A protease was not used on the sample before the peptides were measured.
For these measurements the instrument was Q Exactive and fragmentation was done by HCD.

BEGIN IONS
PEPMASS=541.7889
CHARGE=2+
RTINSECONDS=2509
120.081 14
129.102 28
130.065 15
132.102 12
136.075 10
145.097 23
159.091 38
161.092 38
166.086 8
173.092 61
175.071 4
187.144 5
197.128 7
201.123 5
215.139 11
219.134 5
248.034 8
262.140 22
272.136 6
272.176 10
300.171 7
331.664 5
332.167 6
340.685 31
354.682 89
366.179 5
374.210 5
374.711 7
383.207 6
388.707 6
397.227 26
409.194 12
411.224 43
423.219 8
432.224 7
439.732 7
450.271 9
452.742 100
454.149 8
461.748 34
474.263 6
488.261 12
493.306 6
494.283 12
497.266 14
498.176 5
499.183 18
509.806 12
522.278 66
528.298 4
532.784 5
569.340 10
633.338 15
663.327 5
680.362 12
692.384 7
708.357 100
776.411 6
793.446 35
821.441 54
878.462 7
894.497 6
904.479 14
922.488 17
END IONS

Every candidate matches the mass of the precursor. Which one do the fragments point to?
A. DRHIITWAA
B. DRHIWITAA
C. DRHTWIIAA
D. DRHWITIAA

B

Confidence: almost certain, 99%
Fragment annotation:
mz,ion
452.74,b7-H2O++
708.36,b5+
354.68,b5++
522.28,b4+
173.09,int. TA
821.44,b6+
411.22,b6++
159.09,imm(W)
161.09,y2+
793.45,a6+
461.75,b7++
145.10,int. TA-CO
262.14,y3+
922.49,b7+
904.48,b7-H2O+
497.27,b8++
409.19,b3+
494.28,a4+
680.36,a5+
488.26,b8-H2O++
215.14,int. IT
272.18,int. IW-CO
300.17,int. IW
197.13,int. IT-H2O
272.14,b2+
894.50,a7+
532.78,prec-H2O++
187.14,int. IT-CO